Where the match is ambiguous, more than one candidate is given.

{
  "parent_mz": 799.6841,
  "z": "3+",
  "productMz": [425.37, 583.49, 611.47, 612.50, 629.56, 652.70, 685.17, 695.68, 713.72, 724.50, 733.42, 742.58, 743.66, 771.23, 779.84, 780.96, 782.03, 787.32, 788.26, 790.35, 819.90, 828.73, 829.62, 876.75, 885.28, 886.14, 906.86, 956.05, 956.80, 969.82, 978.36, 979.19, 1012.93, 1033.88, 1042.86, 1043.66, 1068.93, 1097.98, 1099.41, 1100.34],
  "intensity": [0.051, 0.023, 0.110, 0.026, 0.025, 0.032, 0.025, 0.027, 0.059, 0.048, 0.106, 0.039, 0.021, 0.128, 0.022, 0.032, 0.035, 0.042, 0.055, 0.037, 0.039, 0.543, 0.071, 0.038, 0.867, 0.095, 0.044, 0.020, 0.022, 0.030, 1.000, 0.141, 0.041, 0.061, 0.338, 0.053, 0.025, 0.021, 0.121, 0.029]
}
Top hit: EALEWLDDNNTAEKEDFDDK, probability 90%
Chemical formula: C102H149N25O42; Monoisotopic mass: 2396.0292 Da; Precursor mass error: +0.5 ppm; Share of listed intensity explained: 71%; Bond coverage: 6 of 19; Precursor neutral mass: 2396.030 Da; Stretches of unproven order: E1-A2, D8-K20
Explained peaks: 611.47: b5-H2O | 612.50: b5-H2O isotope | 733.42: y18^3+ | 771.23: y13^2+ | 828.73: y14^2+ | 885.28: y15^2+ | 978.36: y16^2+ | 1042.86: y17^2+ | 1099.41: y18^2+

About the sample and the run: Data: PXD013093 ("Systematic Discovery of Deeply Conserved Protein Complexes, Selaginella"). Sample organism: Selaginella moellendorffii. Experimental condition: run type: fraction series; material: green tissue; extract: native protein extract, size exclusion chromatography; fraction: SEC fraction 23. The digesting enzyme was trypsin. The instrument in this experiment was Orbitrap Fusion Lumos. Fragments were measured at unit resolution, so match them within 0.5 m/z.